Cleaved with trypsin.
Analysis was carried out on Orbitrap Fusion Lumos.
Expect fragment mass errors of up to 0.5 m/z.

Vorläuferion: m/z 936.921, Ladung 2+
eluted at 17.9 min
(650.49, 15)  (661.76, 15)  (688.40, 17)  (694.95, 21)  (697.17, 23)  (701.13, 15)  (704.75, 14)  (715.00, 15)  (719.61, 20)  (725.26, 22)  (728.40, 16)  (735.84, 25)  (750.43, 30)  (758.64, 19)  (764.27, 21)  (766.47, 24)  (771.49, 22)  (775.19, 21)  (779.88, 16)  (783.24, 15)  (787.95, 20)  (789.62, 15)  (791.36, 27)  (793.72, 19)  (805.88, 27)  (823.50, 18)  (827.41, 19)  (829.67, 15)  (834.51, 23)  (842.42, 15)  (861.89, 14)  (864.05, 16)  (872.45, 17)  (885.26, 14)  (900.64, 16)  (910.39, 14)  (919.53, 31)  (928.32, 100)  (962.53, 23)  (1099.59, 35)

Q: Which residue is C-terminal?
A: It is arginine (R).

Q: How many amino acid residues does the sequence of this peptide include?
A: 16 residues.

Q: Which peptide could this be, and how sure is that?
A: QSNDESIHQHNAHAER
Chance of being right: 0.99

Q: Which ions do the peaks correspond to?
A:
y11^2 650.49
y12^2 715.00
y14^2 829.67
y7 834.51
precursor-H2O^2 928.32
y8 962.53
y9 1099.59

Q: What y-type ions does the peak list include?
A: y7, y8, y9, y11, y12 and y14.

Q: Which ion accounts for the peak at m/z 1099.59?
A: The annotation at m/z 1099.59 is y9, which stands for the last 9 residues (HQHNAHAER), charge 1+.

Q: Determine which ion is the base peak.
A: Assignment for m/z 928.32: precursor-H2O^2, i.e. the whole peptide after loss of water.

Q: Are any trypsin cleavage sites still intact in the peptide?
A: It has none.